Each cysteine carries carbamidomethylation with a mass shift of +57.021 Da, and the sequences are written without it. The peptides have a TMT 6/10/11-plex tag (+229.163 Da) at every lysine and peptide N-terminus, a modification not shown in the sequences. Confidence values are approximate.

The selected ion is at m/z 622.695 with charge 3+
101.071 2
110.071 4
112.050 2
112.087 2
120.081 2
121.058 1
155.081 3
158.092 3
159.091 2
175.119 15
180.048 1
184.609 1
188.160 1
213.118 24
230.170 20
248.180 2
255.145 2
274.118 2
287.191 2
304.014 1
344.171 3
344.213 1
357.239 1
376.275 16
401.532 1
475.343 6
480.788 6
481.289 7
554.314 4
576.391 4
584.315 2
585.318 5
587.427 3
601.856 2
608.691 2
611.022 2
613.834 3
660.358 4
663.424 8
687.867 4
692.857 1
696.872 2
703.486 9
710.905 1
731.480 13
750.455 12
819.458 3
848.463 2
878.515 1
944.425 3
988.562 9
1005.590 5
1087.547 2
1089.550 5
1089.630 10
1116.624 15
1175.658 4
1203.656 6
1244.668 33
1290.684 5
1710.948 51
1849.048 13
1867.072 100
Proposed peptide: KGSPCQSSTVK (99%)
Calculated monoisotopic mass: 1865.0649 Da; Bond coverage: 8 of 10; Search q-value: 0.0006; Protein: Unconventional myosin-IXa (MYO9A, B2RTY4); Position in protein: 1608-1618; Species: Homo sapiens
Ion assignments: 101.071 immonium Q, 230.170 intact tag, 357.239 b_3-H2O^2+, 376.275 y_1, 475.343 y_2, 576.391 y_3, 587.427 b_1, 663.424 y_4, 703.486 a_3, 731.480 b_3, 750.455 y_5, 878.515 y_6, 988.562 b_5, 1116.624 b_6, 1175.658 a_7, 1203.656 b_7, 1290.684 b_8

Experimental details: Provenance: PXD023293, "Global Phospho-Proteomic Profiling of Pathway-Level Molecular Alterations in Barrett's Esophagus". Sample origin: Homo sapiens. Recorded for this sample: material: esophageal biopsy; multiplexed: Barrett's esophagus, paired adjacent normal and non-Barrett's control biopsies. Protease: trypsin. Instrument for these spectra: Q Exactive HF-X. Peaks come from MaxQuant's processed lists, in which most multiply charged fragments are given as 1+.